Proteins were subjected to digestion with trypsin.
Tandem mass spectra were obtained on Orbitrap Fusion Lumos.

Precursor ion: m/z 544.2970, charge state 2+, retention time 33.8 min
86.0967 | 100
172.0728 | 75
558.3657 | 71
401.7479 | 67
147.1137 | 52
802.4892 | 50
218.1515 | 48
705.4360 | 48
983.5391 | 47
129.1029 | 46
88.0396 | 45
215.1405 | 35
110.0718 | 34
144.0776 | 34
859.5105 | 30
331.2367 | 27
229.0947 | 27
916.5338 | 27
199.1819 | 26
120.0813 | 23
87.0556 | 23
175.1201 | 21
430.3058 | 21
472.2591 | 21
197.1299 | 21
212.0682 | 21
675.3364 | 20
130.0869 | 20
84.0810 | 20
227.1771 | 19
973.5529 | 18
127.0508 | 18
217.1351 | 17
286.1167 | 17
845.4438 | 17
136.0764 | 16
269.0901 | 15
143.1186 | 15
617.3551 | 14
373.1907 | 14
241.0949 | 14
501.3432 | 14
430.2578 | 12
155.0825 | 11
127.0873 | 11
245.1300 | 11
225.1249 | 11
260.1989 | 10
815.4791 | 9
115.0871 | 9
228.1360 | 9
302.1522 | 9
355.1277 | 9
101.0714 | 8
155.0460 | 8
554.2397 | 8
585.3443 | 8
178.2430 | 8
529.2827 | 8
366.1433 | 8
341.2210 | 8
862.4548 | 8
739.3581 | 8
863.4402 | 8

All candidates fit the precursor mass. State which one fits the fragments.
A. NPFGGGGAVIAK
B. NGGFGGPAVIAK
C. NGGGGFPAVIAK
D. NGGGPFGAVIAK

Option D. Matches among the b and y ions: 7 for A, 11 for B, 14 for C and 16 for D.

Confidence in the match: almost certain, 99%
Peaks accounted for:
86.0967 → Imm-L/I
172.0728 → b2
558.3657 → y6
401.7479 → y8++
147.1137 → y1
802.4892 → y8
218.1515 → y2
705.4360 → y7
129.1029 → y1-H2O
144.0776 → a2
859.5105 → y9
331.2367 → y3
229.0947 → b3
916.5338 → y10
120.0813 → Imm-F
87.0556 → a1
430.3058 → y4
472.2591 → internal PFGAV
212.0682 → b3-NH3
130.0869 → y1-NH3
84.0810 → Imm-K-NH3
973.5529 → y11
217.1351 → internal PF-CO
286.1167 → b4
269.0901 → b4-NH3
373.1907 → internal PFGA
501.3432 → y5
430.2578 → y9++
155.0825 → internal GP
127.0873 → internal GP-CO
245.1300 → internal PF
228.1360 → internal GAV
302.1522 → internal GPF
155.0460 → b2-NH3
585.3443 → internal PFGAVI
366.1433 → b5-NH3
341.2210 → internal GAVI
739.3581 → b9-H2O